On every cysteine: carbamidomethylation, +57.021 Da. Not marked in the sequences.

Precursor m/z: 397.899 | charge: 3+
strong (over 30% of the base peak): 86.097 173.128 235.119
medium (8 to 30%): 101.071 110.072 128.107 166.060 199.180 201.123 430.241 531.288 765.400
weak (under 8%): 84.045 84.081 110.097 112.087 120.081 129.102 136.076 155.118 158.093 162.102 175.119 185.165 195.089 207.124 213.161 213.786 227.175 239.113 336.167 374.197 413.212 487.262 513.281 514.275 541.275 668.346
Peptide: TVLLPHTPGTR
Probability: 99%
Other contenders: none found
Mods: none; Formula: C53H90N16O15; Calculated mass: 1190.6772 Da; Explained intensity: 81%; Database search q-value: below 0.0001
Peaks accounted for: 173.13 = a2 | 86.10 = Imm-L/I | 235.12 = internal-PH | 430.24 = y4 | 531.29 = y5 | 110.07 = Imm-H | 765.40 = y7 | 201.12 = b2 | 199.18 = internal-LL-CO | 175.12 = y1 | 239.11 = internal-HT | 207.12 = internal-PH-CO | 668.35 = y6 | 185.17 = internal-VL-CO | 513.28 = y5-H2O | 336.17 = internal-PHT | 374.20 = y7-H2O 2+ | 213.16 = internal-VL | 227.18 = internal-LL | 413.21 = y4-NH3 | 158.09 = y1-NH3 | 112.09 = Imm-R-NH3

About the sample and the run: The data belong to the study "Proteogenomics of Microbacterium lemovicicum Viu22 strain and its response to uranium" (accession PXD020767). Organism: Microbacterium sp. LEw-1055. The sample: strain: Viu22. Protein digestion was performed with trypsin. Acquisition was done on Q Exactive HF.